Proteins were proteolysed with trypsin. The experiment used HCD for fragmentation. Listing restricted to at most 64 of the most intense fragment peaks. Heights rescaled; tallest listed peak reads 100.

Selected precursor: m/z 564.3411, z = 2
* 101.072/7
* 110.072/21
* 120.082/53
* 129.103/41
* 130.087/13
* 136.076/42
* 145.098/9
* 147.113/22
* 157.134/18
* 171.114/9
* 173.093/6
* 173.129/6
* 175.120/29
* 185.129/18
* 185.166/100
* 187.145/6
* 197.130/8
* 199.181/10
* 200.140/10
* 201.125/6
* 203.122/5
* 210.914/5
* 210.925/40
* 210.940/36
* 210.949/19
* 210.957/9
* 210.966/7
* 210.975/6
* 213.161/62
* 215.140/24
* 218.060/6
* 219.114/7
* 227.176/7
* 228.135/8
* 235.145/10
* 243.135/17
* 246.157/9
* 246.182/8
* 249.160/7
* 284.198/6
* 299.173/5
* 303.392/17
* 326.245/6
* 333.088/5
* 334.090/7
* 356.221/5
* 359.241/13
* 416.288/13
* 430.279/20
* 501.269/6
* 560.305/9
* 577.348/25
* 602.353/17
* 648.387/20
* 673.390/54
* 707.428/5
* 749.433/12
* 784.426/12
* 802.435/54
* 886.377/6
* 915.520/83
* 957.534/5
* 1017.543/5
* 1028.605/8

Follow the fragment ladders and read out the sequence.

The precursor at m/z 564.3411 with charge 2+ has a neutral mass of 1126.668 Da.

y ladder (C-terminus first), start = water + proton (19.018):
y1 147.113: +128.095 = K
y2 246.182: +99.069 = V
y4 416.288: +170.106 = maybe A + V, or G + L/I; order not shown
y(n) 602.353: +186.065 = maybe W, or A + D, or E + G; order not shown
y(n) 673.390: +71.037 = A
y(n) 802.435: +129.045 = E
y(n) 915.520: +113.085 = L/I
y(n) 1028.605: +113.085 = L/I
Difference between MH+ and the last y ion: 99.07 = V

b ladder as read from the N-terminus, with a proton (1.007) as the base:
b2 213.161: +212.154 = maybe L/I + V; order not shown
b3 326.245: +113.084 = L/I

The steps fix VLLEA<gap 186.065><gap 170.106>VK, where a mass stands for residues that they leave open. L is written for L/I.

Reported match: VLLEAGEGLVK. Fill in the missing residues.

The gap of 186.065 is GE, calculated 186.064.
The gap of 170.106 is GL, calculated 170.106.
Calculated mass 1126.660 Da; observed 1126.668 Da.

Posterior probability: 99%
Assigned peaks: 129.103 [y1-H2O+], 130.087 [y1-NH3+], 147.113 [y1+], 185.166 [a2+], 213.161 [b2+], 246.182 [y2+], 326.245 [b3+], 356.221 [int LLE], 416.288 [y4+], 602.353 [y6+], 673.390 [y7+], 784.426 [y8-H2O+], 802.435 [y8+], 915.520 [y9+], 1028.605 [y10+]